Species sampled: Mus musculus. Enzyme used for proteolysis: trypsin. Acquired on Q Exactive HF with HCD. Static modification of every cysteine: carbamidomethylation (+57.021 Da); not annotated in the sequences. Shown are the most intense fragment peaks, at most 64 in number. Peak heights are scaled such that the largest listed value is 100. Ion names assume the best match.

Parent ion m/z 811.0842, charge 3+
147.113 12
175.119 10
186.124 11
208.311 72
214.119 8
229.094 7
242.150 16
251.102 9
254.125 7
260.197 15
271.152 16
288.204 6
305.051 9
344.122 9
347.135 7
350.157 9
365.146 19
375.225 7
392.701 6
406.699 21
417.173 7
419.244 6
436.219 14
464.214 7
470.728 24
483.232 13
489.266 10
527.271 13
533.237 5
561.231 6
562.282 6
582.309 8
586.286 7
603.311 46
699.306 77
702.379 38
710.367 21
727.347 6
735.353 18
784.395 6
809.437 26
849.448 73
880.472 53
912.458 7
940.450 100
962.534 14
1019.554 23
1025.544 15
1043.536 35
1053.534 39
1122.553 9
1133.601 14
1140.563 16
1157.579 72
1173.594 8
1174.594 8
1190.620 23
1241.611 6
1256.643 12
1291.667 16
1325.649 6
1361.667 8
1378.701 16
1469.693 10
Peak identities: 940.45 = b8, 699.31 = b6, 849.45 = y7, 603.31 = y5, 1053.53 = b9, 702.38 = y6, 470.73 = b8++, 1019.55 = y9, 1190.62 = y11, 406.70 = b7++, 735.35 = b14++, 1378.70 = y13, 1291.67 = y12, 1140.56 = b10, 242.15 = int(LQ), 271.15 = b2, 260.20 = y2, 1025.54 = a9, 962.53 = y8, 1133.60 = y10, 483.23 = b4, 527.27 = b9++, 147.11 = y1, 186.12 = int(VN-CO), 489.27 = y4, 1469.69 = b14, 1122.55 = b10-H2O, 350.16 = b6++, 344.12 = int(NND), 1361.67 = y13-NH3, 214.12 = int(VN), 1174.59 = y11-NH3 isotope, 1173.59 = y11-NH3, 912.46 = a8, 254.13 = b2-NH3, 229.09 = int(NN), 375.23 = y3, 586.29 = y5-NH3, 1241.61 = b11
Suggested sequence: NRPDSELQLSTGNGLFVNNDLK - very high
Theoretical neutral mass: 2430.2139 Da | Error: +6.9 ppm | Share of listed intensity explained: 65% | Termini: one end was not made by the enzyme | Order taken from the database: N1-R2, P3-D4, S5-E6